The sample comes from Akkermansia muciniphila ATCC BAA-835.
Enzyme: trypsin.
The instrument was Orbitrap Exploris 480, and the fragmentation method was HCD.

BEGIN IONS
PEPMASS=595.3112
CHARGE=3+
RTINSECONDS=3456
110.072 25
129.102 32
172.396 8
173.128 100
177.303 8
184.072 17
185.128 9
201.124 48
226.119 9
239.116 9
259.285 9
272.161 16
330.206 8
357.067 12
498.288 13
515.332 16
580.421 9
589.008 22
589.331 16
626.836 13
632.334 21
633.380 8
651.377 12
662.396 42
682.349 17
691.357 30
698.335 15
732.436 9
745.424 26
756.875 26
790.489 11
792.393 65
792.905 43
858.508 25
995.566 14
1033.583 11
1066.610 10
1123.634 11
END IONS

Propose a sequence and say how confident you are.
- SLAMEEGAHLLGRTEIG | probable, 90%

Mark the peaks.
{"632.334": "y6", "745.424": "y7", "858.508": "y8", "995.566": "y9", "498.288": "y9^2+", "1066.610": "y10", "1123.634": "y11", "626.836": "y12^2+", "691.357": "y13^2+", "756.875": "y14^2+", "792.393": "y15^2+", "201.124": "b2", "272.161": "b3", "682.349": "y13-H2O^2+", "173.128": "a2", "185.128": "internal LA", "110.072": "immonium H"}